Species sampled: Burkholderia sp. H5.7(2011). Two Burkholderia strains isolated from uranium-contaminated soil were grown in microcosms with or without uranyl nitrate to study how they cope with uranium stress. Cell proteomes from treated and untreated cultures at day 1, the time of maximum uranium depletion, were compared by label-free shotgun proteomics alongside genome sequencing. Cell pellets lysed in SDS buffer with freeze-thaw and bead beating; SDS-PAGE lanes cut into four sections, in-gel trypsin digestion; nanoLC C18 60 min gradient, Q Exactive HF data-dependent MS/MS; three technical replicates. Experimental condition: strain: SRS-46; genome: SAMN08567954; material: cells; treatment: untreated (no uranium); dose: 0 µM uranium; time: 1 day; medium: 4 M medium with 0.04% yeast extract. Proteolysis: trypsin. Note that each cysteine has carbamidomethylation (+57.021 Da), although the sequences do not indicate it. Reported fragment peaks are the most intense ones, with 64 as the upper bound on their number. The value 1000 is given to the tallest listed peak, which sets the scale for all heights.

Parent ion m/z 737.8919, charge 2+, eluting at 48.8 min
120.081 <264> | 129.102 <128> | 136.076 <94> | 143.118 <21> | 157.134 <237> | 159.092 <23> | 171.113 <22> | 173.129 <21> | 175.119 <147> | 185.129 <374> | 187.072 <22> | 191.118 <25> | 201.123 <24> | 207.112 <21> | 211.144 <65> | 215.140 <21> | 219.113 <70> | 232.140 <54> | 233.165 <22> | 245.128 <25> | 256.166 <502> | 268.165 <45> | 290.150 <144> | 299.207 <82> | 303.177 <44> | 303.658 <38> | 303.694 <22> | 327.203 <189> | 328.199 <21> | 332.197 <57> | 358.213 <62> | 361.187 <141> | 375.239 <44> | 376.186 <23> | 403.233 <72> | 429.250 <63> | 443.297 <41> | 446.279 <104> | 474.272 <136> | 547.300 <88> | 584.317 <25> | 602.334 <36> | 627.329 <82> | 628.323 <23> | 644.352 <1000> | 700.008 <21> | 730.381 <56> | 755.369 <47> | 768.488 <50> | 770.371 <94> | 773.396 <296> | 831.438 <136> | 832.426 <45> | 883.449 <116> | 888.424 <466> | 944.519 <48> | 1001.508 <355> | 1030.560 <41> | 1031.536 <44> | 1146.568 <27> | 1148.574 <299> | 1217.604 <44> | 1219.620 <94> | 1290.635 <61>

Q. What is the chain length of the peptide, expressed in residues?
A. Number of residues: 14.

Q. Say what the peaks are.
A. 644.352 [y6+], 256.166 [b3+], 888.424 [y8+], 185.129 [b2+], 1001.508 [y9+], 1148.574 [y10+], 773.396 [y7+], 120.081 [imm. F], 157.134 [a2+], 327.203 [b4+], 175.119 [y1+], 290.150 [internal-AAF], 474.272 [b5+], 446.279 [a5+], 1219.620 [y11+], 547.300 [y5+], 627.329 [y6-NH3+], 299.207 [a4+], 403.233 [internal-LAAF], 219.113 [internal-AF], 332.197 [internal-AFL], 232.140 [y2+], 303.177 [y3+], 245.128 [internal-PF], 191.118 [internal-AF-CO], 376.186 [internal-FLD]

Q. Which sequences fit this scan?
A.
#1 ALAAFLDEPPFAGR, 0.99

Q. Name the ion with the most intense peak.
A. The annotation at m/z 644.352 is y6+, which stands for the last 6 residues (PPFAGR), charge 1+.

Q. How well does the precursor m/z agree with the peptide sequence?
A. theoretical_mz=737.8881; error=+5.2 ppm.